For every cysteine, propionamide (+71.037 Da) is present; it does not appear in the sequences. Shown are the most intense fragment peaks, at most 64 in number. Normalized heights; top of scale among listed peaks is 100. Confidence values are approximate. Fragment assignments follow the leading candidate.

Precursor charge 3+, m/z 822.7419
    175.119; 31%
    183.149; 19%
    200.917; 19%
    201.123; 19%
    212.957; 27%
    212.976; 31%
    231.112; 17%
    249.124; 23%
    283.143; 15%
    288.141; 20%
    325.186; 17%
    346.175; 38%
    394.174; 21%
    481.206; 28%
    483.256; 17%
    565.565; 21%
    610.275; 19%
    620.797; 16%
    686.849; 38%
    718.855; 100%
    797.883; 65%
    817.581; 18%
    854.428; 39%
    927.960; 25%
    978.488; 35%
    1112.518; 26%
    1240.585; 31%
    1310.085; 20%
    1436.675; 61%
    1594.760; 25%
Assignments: y1 = 175.119 | y9 = 1112.518 | y10 = 1240.585 | y10^2+ = 620.797 | y12 = 1436.675 | y12^2+ = 718.855 | y14 = 1594.760 | y14^2+ = 797.883 | y15^2+ = 854.428 | y16^2+ = 927.960 | y17^2+ = 978.488 | b2 = 201.123 | y12-CH4SO^2+ = 686.849 | b3-H2O = 346.175 | FT-H2O internal = 231.112 | FT internal = 249.124 | PVQ internal = 325.186
Peptide call: ISYFTFIGTPVQATNM[+15.9949]NDFKR (very likely)
Mods: oxidation on M16
Precursor error: -0.4 ppm
Bond coverage: 9 of 20
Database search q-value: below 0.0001
From protein: Thioredoxin-like protein 1 (TXNL1, A0AAA9SQ31)
Order taken from the database: I1-S2, Y3-F4, G8-T9, P10-V11, A13-K20

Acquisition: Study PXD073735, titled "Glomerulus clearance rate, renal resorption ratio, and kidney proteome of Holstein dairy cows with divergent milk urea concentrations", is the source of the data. The sample was taken from Bos taurus. Recorded for this sample: strain: German Holstein; material: kidney cortex and medulla; medium: total mixed ration, 15% crude protein. Proteins were digested with trypsin. Instrument: Q Exactive HF.